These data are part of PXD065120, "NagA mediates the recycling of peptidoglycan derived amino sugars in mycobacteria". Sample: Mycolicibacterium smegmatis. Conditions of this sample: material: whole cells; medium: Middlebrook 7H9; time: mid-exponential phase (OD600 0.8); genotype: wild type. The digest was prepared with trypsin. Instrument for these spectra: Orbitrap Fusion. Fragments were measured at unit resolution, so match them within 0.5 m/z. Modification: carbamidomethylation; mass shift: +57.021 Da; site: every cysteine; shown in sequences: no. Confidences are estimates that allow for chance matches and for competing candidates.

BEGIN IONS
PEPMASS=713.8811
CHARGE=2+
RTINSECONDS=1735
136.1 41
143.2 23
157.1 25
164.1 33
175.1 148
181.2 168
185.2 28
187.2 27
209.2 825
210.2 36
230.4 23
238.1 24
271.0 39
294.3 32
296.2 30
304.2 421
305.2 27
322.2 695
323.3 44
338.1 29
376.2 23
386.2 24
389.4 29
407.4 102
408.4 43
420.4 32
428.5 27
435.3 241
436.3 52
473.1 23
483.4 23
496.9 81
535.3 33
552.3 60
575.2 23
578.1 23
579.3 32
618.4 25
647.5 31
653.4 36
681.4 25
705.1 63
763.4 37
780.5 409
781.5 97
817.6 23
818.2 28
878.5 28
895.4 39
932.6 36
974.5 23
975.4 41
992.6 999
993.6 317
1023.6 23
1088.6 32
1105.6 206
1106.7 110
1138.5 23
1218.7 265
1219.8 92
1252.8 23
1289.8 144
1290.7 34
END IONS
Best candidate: HAIIPDSGGPGLHR
Certainty: confident, 99%
Could also be: nothing close
Calculated mass: 1425.7477 Da
Explained intensity: 84%
Bond coverage: 7 of 13
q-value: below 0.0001
Protein: N-methylhydantoinase (MSMEI_3878, I7GB01)
Precursor neutral mass: 1425.748 Da
Residues the ladder does not order: P5-D6, S7-G9, P10-H13
Assignments: 175.1 is y1, 579.3 is y5, 780.5 is y8, 992.6 is y10, 496.9 is y10++, 1105.6 is y11, 1218.7 is y12, 1289.8 is y13, 209.2 is b2, 322.2 is b3, 435.3 is b4, 647.5 is b6, 1252.8 is b13, 157.1 is y1-H2O, 618.4 is y6-H2O, 878.5 is y9-NH3, 975.4 is y10-NH3, 1088.6 is y11-NH3, 304.2 is b3-H2O, 181.2 is a2, 407.4 is a4 or y3-H2O, 705.1 is p-H2O++, 436.3 is b4 13C, 781.5 is y8 13C, 993.6 is y10 13C, 1106.7 is y11 13C, 1219.8 is y12 13C, 1290.7 is y13 13C